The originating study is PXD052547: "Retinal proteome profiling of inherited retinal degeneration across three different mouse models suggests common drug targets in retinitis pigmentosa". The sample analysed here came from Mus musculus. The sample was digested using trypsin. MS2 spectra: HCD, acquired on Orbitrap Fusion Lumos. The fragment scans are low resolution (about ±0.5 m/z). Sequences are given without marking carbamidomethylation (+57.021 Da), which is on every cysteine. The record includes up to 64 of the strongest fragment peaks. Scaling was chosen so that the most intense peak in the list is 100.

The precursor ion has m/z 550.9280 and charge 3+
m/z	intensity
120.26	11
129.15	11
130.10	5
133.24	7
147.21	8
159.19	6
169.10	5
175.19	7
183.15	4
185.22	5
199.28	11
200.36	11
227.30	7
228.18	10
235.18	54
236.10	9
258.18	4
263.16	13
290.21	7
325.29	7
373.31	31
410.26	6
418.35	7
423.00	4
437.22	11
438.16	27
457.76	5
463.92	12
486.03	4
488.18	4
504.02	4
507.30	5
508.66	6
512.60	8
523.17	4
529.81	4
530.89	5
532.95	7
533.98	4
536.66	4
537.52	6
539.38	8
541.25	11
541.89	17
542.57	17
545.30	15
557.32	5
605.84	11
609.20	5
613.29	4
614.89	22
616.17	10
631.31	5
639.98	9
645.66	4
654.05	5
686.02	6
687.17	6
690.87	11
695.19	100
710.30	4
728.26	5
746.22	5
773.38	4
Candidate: DFCEQLLEKDPEK (99%)
Modified residues: only the fixed ones
Calculated monoisotopic mass: 1649.7607 Da
Precursor error: +0.9 ppm
Share of listed intensity explained: 48%
Backbone bonds with an ion: 6 of 12
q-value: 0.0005
From protein: Rhodopsin kinase GRK1 (Grk1, Q9WVL4)
Protein positions: 425-437
Organism: Mus musculus
Precursor neutral mass: 1649.762 Da
Residues the ladder does not order: D1-F2, E4-E8, P11-E12
Fragment assignments:
| m/z | ion |
|---|---|
| 695.19 | y11++ |
| 235.18 | a2+ |
| 373.31 | y3+ |
| 614.89 | y10++ |
| 545.30 | precursor-H2O+++ |
| 263.16 | b2+ |
| 463.92 | y11+++ |
| 605.84 | y10-H2O++ |
| 120.26 | immonium F |
| 129.15 | y1-H2O+ |
| 616.17 | y5+ |
| 639.98 | b10++ |
| 147.21 | y1+ |
| 488.18 | y4+ |
| 258.18 | y2-H2O+ |